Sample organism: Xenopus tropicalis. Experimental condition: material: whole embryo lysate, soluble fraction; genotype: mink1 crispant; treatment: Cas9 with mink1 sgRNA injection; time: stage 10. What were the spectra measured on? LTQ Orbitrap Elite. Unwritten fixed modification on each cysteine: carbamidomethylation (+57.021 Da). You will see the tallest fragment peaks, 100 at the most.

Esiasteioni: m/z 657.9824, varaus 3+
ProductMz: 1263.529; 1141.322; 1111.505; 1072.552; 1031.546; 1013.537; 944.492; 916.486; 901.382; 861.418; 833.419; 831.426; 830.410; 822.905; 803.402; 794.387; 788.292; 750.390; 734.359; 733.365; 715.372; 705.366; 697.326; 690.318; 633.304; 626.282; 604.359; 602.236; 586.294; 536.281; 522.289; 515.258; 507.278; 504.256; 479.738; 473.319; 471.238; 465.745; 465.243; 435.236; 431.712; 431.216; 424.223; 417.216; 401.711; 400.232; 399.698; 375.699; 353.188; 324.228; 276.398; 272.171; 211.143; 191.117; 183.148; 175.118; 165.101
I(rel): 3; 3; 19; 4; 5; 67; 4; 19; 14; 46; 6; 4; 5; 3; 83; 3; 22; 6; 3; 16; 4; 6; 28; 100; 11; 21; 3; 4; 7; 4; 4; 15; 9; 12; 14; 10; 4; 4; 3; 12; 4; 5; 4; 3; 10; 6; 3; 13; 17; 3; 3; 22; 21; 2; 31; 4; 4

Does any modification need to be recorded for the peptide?
Affirmative: deamidation on N3 and phosphorylation on S13.

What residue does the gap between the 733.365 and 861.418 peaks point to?
A difference of 128.053 is observed; it matches glutamine (Q), residue mass 128.059.

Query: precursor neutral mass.
The neutral mass is 1970.925 Da, from (m/z − 1.00728) × 3.

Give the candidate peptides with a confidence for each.
1) RKN(+0.98)DAFQPLLGES(+79.97)YPR (confidence 99%)

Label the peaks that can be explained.
y1 = 175.118 | int(PL-CO) = 183.148 | int(PL) = 211.143 | y2 = 272.171 | int(PLL) = 324.228 | b3 = 400.232 | b7++ = 431.216 | b7++ 13C = 431.712 | y3 = 435.236 | b8-NH3++ = 471.238 | b8++ = 479.738 | y4-H3PO4 = 504.256 | y9-H3PO4++ = 507.278 | b4 = 515.258 | b9++ = 536.281 | b5 = 586.294 | y4 = 602.236 | y5-H3PO4 = 633.304 | y6-H3PO4 = 690.318 | a6 = 705.366 | b6 = 733.365 | b6 13C = 734.359 | y6 = 788.292 | y7-H3PO4 = 803.402 | a7 = 833.419 | b7 = 861.418 | y7 = 901.382 | y8-H3PO4 = 916.486 | y9-H3PO4 = 1013.537 | y9 = 1111.505

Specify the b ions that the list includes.
b3, b4, b5, b6, b7, b8 and b9.